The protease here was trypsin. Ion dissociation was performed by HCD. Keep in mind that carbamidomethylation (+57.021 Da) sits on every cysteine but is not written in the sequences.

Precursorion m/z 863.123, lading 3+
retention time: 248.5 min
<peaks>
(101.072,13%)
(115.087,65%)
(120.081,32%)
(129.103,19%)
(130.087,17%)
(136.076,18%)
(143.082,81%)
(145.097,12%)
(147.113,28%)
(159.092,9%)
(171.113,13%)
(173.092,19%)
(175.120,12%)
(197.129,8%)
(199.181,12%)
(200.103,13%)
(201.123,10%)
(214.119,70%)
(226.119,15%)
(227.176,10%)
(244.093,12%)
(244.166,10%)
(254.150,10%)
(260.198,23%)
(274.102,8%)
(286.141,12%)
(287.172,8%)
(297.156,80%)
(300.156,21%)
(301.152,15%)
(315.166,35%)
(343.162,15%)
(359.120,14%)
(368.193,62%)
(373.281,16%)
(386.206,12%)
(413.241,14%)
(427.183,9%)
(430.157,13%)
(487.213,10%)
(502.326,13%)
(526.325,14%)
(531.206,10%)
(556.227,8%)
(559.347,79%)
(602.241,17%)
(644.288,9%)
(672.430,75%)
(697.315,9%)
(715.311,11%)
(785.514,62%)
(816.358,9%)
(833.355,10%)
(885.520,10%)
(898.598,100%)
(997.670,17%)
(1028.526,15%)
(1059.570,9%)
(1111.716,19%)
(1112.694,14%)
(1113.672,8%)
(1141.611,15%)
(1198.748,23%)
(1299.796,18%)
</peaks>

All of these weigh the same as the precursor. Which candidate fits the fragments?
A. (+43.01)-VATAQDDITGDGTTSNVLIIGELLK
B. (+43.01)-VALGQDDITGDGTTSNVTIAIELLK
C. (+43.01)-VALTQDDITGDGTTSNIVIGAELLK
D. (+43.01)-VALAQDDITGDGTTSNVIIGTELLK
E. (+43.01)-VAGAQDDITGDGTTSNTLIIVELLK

A: (+43.01)-VATAQDDITGDGTTSNVLIIGELLK. The number of matched b and y ions is 16 for A, 7 for B, 6 for C, 6 for D and 7 for E.

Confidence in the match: 99%
Annotated peaks:
* 898.598 = y8
* 143.082 = b1
* 297.156 = b3-18
* 559.347 = y5
* 672.430 = y6
* 214.119 = b2
* 115.087 = a1
* 785.514 = y7
* 368.193 = b4-18
* 315.166 = b3
* 147.113 = y1
* 260.198 = y2
* 1198.748 = y11
* 300.156 = int(IGE)
* 173.092 = int(AT)
* 129.103 = y1-18
* 1111.716 = y10
* 1299.796 = y12
* 997.670 = y9
* 130.087 = y1-17
* 373.281 = y3
* 301.152 = int(TAQ)
* 413.241 = int(IIGE)
* 359.120 = int(QDD)
* 171.113 = int(IG)
* 430.157 = int(AQDD)
* 200.103 = int(AQ)
* 101.072 = imm. Q
* 502.326 = y4
* 145.097 = int(AT-28)
* 199.181 = int(LI-28)
* 386.206 = b4
* 244.093 = int(QD)
* 227.176 = int(LI)
* 274.102 = int(TGD)
* 287.172 = a3